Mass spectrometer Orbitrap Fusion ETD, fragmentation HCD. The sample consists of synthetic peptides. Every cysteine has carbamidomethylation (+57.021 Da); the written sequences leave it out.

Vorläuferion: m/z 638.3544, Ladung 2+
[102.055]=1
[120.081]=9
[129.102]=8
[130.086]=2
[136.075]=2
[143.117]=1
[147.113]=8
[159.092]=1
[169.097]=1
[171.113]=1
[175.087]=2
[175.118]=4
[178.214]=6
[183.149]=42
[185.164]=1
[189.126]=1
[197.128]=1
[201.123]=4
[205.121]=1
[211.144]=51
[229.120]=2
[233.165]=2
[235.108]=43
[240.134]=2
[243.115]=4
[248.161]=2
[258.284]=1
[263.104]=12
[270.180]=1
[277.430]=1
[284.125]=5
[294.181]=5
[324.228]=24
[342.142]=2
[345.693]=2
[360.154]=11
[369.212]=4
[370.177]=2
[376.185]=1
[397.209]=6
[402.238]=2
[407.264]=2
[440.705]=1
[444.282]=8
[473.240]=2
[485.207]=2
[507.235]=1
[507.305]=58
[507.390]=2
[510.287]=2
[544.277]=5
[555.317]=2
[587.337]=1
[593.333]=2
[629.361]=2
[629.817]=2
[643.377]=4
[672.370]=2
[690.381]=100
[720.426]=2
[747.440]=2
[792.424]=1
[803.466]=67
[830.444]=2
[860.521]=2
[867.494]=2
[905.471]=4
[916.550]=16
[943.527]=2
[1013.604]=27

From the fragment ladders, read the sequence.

The precursor ion (m/z 638.3544, charge 2+) has a neutral mass of 1274.694 Da.

For the y series, read from the C-terminus and start from water plus a proton (19.018):
y1 147.113: +128.095 = K
y2 294.181: +147.068 = F
y3 407.264: +113.083 = L/I
y? 593.333: +186.069 = tentatively W, or A + D, or E + G, order unknown
y? 690.381: +97.048 = P
y? 803.466: +113.085 = L/I
y? 916.550: +113.084 = L/I
y? 1013.604: +97.054 = P
Step from the final y ion to the whole peptide (MH+): 262.10 = tentatively D + F, or M + M, order unknown

b ladder, read from the N-terminal end, beginning with a proton (1.007):
b2 263.104: +262.097 = tentatively D + F, or M + M, order unknown
b3 360.154: +97.050 = P
b4 473.240: +113.086 = L/I

Sequence with mass gaps: [gap 262.097]PLLP[gap 186.069]LFK. Read L as L or I.

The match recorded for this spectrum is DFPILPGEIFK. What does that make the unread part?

262.097 = DF (calculated 262.095)
186.069 = GE (calculated 186.064)
The whole peptide comes to 1274.691 Da, against 1274.694 measured.

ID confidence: almost certain
Fragment matches: 147.113 y1, 294.181 y2, 407.264 y3, 593.333 y5, 690.381 y6, 345.693 y6++, 803.466 y7, 402.238 y7++, 916.550 y8, 1013.604 y9, 507.305 y9++, 263.104 b2, 360.154 b3, 473.240 b4, 129.102 y1-H2O, 130.086 y1-NH3, 672.370 y6-H2O, 342.142 b3-H2O, 235.108 a2, 183.149 int PI-CO, 211.144 int PI, 284.125 int PGE, 324.228 int PIL, 397.209 int LPGE, 544.277 int PGEIF, 102.055 imm. E, 120.081 imm. F